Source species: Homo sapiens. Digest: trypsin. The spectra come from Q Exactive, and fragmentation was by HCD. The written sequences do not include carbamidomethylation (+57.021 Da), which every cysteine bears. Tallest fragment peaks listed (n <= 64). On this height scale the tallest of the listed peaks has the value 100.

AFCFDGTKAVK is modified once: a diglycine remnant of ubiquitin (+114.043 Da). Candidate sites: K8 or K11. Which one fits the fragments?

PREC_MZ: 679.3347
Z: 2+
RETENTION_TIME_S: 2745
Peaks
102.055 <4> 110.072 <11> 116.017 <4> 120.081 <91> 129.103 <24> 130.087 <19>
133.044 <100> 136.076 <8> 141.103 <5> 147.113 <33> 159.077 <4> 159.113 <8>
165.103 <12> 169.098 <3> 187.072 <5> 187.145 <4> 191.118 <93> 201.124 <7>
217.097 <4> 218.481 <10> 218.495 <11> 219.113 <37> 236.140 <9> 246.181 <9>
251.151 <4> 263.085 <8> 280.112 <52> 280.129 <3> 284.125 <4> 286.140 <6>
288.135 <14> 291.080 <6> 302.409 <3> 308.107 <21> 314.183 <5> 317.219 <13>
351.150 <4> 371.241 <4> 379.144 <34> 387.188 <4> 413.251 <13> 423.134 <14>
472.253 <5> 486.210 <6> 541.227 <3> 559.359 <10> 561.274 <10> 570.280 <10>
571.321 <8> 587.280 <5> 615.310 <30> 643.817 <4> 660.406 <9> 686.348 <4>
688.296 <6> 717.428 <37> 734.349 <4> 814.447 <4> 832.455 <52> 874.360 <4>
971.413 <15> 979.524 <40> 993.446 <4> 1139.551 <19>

The modification lies on K8, hence AFCFDGTK[GG]AVK. Supporting ion data: y1 at 147.113, y2 at 246.181 and y3 at 317.219. Fit: K8, not K11.

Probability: 99%
Labelled peaks: 147.11 -> y1 | 246.18 -> y2 | 317.22 -> y3 | 559.36 -> y4 | 660.41 -> y5 | 717.43 -> y6 | 832.46 -> y7 | 979.52 -> y8 | 1139.55 -> y9 | 570.28 -> y9++ | 643.82 -> y10++ | 219.11 -> b2 | 379.14 -> b3 | 129.10 -> y1-H2O | 130.09 -> y1-NH3 | 814.45 -> y7-H2O | 561.27 -> y9-H2O++ | 191.12 -> a2 | 351.15 -> a3 | 159.08 -> int. GT | 280.11 -> int. FC-CO | 308.11 -> int. FC | 314.18 -> int. K[GG]A | 413.25 -> int. K[GG]AV | 423.13 -> int. CFD | 472.25 -> int. GTK[GG]A | 120.08 -> immonium F | 133.04 -> immonium C(cam)